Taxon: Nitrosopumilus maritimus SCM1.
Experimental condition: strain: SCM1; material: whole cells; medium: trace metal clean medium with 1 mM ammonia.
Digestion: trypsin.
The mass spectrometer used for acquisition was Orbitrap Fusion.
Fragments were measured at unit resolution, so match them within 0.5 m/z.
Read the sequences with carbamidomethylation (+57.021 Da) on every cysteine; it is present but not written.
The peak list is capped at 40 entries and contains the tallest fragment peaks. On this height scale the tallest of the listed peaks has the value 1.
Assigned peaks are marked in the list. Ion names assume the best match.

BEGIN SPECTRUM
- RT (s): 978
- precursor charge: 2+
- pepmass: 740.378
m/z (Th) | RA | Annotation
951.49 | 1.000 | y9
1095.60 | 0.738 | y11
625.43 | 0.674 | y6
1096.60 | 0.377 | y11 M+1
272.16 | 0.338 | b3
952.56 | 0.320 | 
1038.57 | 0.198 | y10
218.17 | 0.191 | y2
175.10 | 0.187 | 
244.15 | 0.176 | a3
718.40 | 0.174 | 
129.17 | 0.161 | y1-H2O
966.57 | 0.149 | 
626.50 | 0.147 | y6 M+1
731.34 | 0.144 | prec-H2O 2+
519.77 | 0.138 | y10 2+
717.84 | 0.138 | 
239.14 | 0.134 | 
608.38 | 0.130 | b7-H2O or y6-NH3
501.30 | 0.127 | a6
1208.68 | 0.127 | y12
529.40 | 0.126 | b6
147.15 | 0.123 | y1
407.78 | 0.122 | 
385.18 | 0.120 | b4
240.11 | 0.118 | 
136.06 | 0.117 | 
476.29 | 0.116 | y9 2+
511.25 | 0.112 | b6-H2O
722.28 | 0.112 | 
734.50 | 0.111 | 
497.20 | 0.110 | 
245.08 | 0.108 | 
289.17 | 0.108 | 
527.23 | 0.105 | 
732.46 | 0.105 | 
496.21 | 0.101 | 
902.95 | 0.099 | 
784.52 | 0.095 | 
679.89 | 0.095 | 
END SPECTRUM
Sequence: GDVLGSPDNPPNVAK, probability 0.99
Modified residues: none
Elemental formula: C63H102N18O23
Calculated mass: 1478.7365 Da
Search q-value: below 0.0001
Taxon: Nitrosopumilus maritimus
Observed mass: 1478.741 Da
Residues the ladder does not order: G1-V3, P7-N9, P10-V13